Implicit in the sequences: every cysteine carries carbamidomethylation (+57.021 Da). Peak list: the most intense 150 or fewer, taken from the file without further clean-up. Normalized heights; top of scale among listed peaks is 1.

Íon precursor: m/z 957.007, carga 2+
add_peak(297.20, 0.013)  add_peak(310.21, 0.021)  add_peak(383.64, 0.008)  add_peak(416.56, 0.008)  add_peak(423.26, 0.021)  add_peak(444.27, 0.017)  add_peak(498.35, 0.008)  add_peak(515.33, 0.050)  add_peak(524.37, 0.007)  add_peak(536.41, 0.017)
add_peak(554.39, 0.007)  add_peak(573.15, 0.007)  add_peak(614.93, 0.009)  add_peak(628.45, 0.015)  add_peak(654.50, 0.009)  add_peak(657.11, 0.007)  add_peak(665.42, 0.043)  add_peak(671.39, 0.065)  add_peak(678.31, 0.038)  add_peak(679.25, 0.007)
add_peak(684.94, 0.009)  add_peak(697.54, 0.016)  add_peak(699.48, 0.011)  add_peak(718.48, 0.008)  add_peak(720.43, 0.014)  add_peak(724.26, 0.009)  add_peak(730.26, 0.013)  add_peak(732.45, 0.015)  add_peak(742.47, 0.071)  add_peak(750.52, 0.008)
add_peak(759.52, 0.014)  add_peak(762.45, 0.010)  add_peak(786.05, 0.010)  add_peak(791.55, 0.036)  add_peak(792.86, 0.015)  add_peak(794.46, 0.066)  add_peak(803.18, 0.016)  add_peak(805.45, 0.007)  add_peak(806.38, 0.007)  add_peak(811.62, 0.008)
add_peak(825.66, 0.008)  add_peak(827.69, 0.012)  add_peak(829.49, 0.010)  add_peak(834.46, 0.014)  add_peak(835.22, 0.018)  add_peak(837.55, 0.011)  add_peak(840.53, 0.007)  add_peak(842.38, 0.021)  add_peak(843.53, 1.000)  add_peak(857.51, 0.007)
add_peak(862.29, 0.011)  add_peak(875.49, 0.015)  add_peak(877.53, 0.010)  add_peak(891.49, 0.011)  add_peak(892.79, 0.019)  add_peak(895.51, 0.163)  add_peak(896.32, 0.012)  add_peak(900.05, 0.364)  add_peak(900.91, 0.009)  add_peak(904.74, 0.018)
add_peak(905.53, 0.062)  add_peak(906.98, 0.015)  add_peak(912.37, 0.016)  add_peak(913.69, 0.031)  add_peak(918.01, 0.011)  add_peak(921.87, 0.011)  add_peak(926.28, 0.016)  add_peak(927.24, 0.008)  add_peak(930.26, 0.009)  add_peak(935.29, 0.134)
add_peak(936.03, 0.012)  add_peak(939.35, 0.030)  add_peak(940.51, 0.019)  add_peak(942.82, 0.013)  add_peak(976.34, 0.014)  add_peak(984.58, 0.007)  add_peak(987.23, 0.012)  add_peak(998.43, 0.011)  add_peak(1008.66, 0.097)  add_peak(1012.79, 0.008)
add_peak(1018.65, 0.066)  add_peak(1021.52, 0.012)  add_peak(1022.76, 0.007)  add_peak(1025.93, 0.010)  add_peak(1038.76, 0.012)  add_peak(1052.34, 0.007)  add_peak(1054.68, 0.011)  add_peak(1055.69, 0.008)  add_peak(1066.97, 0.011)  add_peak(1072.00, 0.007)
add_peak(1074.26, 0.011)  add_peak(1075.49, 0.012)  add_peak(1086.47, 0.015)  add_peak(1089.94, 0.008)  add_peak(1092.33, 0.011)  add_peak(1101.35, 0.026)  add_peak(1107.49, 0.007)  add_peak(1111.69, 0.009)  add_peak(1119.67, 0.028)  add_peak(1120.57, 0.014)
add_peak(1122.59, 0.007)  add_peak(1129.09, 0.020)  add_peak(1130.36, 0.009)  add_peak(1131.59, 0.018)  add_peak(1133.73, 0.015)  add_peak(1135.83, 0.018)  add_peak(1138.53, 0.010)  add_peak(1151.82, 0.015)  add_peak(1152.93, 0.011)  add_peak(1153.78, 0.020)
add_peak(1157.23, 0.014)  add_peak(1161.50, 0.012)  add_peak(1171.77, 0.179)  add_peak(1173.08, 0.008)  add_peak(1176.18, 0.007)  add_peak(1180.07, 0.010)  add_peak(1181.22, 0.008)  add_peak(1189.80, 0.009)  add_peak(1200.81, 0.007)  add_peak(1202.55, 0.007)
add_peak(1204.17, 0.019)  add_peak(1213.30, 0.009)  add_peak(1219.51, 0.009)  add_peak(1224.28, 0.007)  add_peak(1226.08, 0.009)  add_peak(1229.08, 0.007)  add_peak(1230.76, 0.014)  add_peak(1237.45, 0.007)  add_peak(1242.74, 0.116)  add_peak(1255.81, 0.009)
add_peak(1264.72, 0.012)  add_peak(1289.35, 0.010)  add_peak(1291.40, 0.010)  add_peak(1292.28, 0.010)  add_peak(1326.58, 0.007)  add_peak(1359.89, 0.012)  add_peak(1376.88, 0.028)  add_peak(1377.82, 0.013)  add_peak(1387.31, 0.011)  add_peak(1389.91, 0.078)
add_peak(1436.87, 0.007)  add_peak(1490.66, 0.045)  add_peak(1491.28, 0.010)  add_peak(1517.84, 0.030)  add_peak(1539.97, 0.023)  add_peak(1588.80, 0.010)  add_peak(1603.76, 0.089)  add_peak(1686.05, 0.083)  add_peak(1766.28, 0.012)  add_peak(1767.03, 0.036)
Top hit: (carb)-ALPAQFAYITEELLYK (90%)
Modifications: carbamylation on the N-terminus | Chemical formula: C91H137N19O26 | Calculated mass: 1911.9982 Da | Share of listed intensity explained: 61% | Bond coverage: 13 of 15 | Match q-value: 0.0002 | Protein match: Fructose-1,6-bisphosphatase class 3 (fbp, Q45597) | Location: 135-150 | Neutral mass: 1911.999 Da | Order not fixed by the main ion series: P3-A4, E12-L13
Fragment annotation: y2 (310.21), y3 (423.26), y5 (665.42), b6 (671.39), b7 (742.47), y6 (794.46), y14^2 (843.53), y7 (895.51), y7 M+1 (896.32), y15^2 (900.05), b8 (905.53), y8 (1008.66), b9 (1018.65), b10 (1119.67), b10 M+1 (1120.57), y9-18 (1153.78), y9 (1171.77), y10 (1242.74), y11 (1389.91), y12 (1517.84), b14 (1603.76), y14 (1686.05), b15 (1767.03)

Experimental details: In terms of species, the sample is from Bacillus subtilis subsp. subtilis str. 168. Sample details: strain: 168 trp+; material: cells; extract: Lys-C digest; method: LTQ Orbitrap Elite, CID. MS/MS fragmentation: CID. MS2 resolution: low (0.5 m/z tolerance).